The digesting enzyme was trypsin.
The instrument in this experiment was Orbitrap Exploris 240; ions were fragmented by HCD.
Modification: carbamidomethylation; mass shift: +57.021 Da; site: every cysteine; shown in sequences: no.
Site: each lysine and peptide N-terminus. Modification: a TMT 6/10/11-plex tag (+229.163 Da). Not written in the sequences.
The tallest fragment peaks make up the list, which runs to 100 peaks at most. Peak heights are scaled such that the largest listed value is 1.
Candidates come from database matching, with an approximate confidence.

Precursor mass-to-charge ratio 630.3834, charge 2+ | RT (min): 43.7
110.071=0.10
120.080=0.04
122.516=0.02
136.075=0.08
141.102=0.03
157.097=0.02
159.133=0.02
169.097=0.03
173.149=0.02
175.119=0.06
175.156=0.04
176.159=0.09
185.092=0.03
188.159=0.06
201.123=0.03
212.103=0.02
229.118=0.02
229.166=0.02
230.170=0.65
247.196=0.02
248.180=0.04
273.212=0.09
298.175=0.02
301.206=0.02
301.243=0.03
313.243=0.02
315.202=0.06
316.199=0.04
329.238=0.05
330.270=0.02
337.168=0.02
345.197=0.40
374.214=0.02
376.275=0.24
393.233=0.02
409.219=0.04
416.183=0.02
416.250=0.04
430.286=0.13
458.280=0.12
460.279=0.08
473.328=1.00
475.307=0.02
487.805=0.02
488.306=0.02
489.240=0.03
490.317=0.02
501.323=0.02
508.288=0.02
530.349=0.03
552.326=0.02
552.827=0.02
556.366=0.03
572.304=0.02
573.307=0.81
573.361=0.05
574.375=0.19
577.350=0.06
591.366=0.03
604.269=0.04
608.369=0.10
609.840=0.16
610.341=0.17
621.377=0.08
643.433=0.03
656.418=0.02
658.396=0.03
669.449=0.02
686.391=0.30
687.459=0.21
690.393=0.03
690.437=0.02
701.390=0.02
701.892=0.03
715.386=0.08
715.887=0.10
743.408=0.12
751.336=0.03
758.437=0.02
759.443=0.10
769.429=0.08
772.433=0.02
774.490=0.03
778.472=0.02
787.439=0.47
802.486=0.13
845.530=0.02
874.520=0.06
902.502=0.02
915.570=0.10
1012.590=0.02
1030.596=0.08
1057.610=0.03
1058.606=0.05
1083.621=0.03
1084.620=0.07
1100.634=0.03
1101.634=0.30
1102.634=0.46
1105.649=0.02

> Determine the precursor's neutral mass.
1258.752 Da, obtained as 2 × (m/z − 1.00728).

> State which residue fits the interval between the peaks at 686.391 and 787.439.
A gap of 101.048 fits threonine (T), residue mass 101.048.

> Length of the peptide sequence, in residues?
Residue count: 7.

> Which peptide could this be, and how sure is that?
DIDLTPK - near certain, 99%

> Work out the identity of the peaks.
* 201.123 = int ID-CO
* 229.118 = int ID
* 230.170 = intact tag
* 345.197 = b(1)
* 376.275 = y(1)
* 393.233 = y(5)-NH3^2
* 430.286 = a(2)
* 458.280 = b(2)
* 473.328 = y(2)
* 556.366 = y(3)-H2O
* 573.307 = b(3)
* 574.375 = y(3)
* 621.377 = precursor-H2O^2
* 658.396 = a(4)
* 669.449 = y(4)-H2O
* 686.391 = b(4)
* 687.459 = y(4)
* 759.443 = a(5)
* 769.429 = b(5)-H2O
* 787.439 = b(5)
* 802.486 = y(5)
* 915.570 = y(6)

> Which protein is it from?
Cytochrome P450 2B9 (Cyp2b9, P12790), residues 467 to 473 (shared; other genes: 4).

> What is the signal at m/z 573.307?
You are looking at b(3) at m/z 573.307, which corresponds to the first 3 residues (DID), charge 1+.

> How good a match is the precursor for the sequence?
Since the calculated m/z is 630.3842, the error works out to -1.3 ppm.

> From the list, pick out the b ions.
b1, b2, b3, b4 and b5.